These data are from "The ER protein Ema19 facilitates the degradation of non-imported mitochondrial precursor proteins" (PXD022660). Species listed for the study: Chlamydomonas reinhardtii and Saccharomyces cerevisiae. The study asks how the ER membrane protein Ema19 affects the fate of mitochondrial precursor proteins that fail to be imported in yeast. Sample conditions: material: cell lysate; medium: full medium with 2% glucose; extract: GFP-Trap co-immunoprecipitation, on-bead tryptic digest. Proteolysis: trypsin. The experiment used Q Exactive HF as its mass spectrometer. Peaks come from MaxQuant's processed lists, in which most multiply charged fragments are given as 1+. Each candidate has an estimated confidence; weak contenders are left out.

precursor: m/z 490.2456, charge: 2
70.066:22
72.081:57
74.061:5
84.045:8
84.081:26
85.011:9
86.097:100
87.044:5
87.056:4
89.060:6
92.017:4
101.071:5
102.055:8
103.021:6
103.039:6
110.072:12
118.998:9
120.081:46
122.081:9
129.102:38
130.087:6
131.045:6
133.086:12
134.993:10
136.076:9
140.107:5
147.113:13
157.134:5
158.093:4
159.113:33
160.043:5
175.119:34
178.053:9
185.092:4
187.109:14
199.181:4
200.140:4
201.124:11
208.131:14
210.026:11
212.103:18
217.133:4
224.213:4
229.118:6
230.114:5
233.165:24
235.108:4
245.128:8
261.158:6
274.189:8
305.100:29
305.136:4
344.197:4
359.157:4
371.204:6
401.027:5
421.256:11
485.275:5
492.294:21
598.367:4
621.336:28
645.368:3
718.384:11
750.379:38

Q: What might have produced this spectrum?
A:
- AGTEEAFVR - high, 99%

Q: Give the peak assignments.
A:
175.119,y1
274.189,y2
421.256,y3
492.294,y4
621.336,y5
750.379,y6
230.114,b3
359.157,b4
158.093,y1-NH3
212.103,b3-H2O
101.071,a2
72.081,imm. V
74.061,imm. T
84.045,imm. E-H2O
102.055,imm. E
120.081,imm. F

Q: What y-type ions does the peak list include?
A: y1, y2, y3, y4, y5 and y6.

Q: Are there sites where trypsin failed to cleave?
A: No site was missed.